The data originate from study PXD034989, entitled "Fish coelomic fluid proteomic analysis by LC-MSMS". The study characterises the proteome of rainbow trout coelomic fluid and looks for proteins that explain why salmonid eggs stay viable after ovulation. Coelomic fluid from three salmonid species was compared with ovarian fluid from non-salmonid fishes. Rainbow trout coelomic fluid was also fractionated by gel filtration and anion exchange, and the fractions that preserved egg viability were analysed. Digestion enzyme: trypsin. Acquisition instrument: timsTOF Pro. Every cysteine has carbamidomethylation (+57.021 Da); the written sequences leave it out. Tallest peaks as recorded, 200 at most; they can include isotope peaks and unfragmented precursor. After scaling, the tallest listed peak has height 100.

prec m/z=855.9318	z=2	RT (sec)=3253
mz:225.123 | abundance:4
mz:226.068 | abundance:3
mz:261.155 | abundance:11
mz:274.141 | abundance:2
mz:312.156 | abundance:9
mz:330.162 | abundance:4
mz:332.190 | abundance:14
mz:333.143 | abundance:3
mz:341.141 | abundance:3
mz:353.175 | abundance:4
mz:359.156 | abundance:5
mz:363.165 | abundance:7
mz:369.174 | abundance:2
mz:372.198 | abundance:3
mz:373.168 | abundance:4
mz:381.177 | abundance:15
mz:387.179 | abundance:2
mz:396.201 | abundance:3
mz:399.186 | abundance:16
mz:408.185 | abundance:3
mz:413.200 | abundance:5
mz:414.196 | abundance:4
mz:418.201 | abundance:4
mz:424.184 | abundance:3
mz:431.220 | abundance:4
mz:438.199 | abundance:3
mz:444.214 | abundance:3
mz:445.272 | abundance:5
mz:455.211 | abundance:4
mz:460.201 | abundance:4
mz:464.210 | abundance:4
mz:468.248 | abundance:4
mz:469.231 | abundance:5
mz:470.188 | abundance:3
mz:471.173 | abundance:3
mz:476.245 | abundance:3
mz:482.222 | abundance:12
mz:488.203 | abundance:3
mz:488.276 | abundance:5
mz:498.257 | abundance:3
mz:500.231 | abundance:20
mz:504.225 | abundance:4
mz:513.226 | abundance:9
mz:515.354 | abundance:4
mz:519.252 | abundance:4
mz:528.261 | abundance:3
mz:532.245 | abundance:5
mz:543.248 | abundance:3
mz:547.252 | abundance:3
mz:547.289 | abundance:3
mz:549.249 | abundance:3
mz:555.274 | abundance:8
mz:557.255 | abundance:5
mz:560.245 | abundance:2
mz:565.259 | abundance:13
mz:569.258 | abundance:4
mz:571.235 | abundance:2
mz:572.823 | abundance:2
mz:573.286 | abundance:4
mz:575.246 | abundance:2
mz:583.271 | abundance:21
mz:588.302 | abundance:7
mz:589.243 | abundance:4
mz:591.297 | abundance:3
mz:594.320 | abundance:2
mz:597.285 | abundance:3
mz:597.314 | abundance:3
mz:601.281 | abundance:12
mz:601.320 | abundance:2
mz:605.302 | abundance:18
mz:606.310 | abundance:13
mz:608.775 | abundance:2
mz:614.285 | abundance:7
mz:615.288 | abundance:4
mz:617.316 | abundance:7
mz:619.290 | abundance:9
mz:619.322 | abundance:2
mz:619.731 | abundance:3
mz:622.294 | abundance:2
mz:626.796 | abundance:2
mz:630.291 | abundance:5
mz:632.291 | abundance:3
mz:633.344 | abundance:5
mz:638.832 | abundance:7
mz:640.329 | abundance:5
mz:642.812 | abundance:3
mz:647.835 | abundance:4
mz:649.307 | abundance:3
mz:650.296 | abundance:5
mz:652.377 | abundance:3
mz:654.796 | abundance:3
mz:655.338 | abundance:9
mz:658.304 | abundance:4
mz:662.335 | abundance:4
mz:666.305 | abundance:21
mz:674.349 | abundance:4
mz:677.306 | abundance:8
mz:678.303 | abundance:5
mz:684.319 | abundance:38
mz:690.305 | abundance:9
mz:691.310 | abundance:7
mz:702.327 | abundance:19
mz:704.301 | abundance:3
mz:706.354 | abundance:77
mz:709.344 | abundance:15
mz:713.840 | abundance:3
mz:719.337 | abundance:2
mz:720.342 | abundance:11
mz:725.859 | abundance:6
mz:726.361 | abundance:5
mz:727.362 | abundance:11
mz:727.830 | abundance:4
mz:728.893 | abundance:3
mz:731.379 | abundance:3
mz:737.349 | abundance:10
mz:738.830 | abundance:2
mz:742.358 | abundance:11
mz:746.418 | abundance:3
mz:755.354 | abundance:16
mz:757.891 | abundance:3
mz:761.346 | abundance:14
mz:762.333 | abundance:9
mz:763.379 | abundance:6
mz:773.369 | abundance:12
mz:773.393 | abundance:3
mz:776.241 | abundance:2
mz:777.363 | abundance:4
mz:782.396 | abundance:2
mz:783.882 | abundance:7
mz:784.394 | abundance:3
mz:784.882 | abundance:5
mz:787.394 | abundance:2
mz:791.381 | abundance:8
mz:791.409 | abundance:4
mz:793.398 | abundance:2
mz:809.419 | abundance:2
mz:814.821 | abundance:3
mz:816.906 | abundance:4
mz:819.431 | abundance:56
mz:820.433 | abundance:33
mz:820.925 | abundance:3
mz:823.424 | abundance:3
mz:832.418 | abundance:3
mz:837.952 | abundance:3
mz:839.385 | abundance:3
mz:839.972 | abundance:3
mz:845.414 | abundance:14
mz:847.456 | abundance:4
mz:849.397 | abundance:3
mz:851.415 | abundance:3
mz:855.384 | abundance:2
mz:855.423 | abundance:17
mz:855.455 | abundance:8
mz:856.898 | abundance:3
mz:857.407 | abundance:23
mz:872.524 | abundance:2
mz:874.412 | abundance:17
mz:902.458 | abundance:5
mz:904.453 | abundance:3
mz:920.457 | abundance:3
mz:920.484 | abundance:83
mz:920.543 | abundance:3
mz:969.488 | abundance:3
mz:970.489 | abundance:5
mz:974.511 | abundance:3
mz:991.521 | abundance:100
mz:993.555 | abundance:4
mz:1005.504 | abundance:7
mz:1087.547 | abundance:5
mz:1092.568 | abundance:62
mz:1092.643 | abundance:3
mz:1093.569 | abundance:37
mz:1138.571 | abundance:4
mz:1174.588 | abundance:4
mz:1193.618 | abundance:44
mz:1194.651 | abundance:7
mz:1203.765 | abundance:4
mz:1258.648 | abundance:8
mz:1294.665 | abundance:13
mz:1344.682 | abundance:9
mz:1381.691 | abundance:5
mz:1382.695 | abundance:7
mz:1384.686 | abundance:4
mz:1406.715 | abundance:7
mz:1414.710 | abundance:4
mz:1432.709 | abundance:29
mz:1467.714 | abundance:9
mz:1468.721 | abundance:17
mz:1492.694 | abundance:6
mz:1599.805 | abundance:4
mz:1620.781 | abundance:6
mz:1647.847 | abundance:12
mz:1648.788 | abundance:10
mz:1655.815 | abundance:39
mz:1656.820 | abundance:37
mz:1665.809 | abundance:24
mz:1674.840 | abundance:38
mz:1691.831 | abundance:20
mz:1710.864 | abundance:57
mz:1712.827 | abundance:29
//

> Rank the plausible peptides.
  ELSSTTTATLTCLANK | secure

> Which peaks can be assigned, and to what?
y(9) (991.521); y(8) (920.484); y(6) (706.354); y(10) (1092.568); y(7) (819.431); y(11) (1193.618); y(10) isotope (1093.569); y(7) isotope (820.433); b(14)-H2O (1432.709); b(5)-H2O (500.231); b(7)-H2O (702.327); y(5) (605.302); b(9)-H2O (874.412); y(14) (1468.721); b(4)-H2O (399.186); y(3) (332.190); y(5) isotope (606.310); y(12) (1294.665); b(8)-H2O (773.369); b(6)-H2O (601.281); y(2) (261.155); b(7) (720.342); b(6) (619.290); b(3)-H2O (312.156); b(8) (791.381); y(12)-H2O++ (638.832); b(10) (1005.504); y(13) isotope (1382.695); y(11)-H2O++ (588.302); a(8) (763.379); y(14)-H2O++ (725.859); y(14)-H2O++ isotope (726.361); y(13) (1381.691); y(8)-H2O (902.458); y(4) (445.272); y(12)++ (647.835); y(15)++ (791.409); b(2)-H2O (225.123); b(3) (330.162); a(6) (591.297); y(11)++ (597.314); y(15)-H2O++ (782.396); TTA internal (274.141)